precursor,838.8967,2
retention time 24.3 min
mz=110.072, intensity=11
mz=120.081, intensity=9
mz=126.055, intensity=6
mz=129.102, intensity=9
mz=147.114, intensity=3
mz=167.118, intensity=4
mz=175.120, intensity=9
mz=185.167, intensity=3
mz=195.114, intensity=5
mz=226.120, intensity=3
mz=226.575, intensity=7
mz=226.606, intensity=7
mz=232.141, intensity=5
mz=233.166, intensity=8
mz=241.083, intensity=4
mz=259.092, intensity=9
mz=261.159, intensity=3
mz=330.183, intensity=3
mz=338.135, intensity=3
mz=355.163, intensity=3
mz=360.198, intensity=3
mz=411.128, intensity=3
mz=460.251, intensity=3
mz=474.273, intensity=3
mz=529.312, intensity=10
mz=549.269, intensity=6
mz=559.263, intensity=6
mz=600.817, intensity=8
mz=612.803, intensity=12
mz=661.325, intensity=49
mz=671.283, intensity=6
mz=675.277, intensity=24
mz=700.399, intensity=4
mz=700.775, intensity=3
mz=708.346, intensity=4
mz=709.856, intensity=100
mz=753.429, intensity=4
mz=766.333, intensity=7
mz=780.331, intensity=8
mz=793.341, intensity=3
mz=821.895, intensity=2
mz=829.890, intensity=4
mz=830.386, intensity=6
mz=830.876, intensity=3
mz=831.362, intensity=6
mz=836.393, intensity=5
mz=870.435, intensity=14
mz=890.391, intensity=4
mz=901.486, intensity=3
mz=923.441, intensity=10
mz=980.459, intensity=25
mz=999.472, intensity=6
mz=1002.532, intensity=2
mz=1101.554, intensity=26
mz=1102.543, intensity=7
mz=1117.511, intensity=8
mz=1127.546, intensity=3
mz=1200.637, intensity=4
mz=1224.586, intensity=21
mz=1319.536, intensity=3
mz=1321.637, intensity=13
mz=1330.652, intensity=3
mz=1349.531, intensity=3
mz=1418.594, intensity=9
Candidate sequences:
* EEPPPQEPEDVGPTR | very strong, 99%
PTMs: none
Molecular formula: C71H109N19O28
Calculated monoisotopic mass: 1675.7689 Da
Bond coverage: 8 of 14
Neutral mass: 1675.779 Da
Annotation:
175.12 y1+
529.31 y5+
870.44 y8+
999.47 y9+
1127.55 y10+
1224.59 y11+
612.80 y11++
1321.64 y12+
661.33 y12++
709.86 y13++
259.09 b2+
241.08 b2-H2O+
338.14 b3-H2O+
829.89 parent-H2O++
830.39 parent-NH3++
167.12 internal-PP-CO
195.11 internal-PP
226.12 internal-PQ
355.16 internal-PQE
549.27 internal-PPPQE

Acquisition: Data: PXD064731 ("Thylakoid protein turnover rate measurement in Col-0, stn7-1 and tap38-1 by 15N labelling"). Species sampled: Arabidopsis thaliana. Experimental condition: strain: Col-0; genotype: wild type; treatment: 15N metabolic labelling. The proteins were cleaved with trypsin. Which instrument and fragmentation? Orbitrap Exploris 240 and HCD.